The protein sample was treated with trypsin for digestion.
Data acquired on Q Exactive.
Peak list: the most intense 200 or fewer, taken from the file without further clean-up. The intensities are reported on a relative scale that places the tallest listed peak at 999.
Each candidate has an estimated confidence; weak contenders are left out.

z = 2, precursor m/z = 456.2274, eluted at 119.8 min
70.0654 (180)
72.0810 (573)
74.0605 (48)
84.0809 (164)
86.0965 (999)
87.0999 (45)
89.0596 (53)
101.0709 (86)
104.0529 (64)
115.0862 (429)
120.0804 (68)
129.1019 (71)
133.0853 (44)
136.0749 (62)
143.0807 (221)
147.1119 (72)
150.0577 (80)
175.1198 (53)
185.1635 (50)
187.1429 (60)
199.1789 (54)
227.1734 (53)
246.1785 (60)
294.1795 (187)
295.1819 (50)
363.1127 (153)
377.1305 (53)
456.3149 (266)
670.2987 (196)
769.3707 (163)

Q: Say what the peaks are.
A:
immonium V	72.0810
immonium K-NH3	84.0809
immonium L/I	86.0965
immonium L/I iso1	87.0999
a2	115.0862
immonium F	120.0804
y1-H2O	129.1019
b2	143.0807
y1	147.1119
y2	294.1795
y2 iso1	295.1819
internal VC(+45.99)N	363.1127
internal C(+45.99)NI	377.1305
y5	670.2987
y6	769.3707

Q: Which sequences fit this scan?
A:
1) AAVC(+45.99)NIFK (98%)

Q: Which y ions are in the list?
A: y1, y2, y5 and y6.

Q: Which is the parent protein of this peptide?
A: tRNA pseudouridine(38/39) synthase (DEG1, P31115), residues 378 to 385.

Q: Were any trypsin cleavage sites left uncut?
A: No missed cleavages.

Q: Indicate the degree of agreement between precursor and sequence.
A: Since the calculated m/z is 456.2275, the error works out to -0.3 ppm.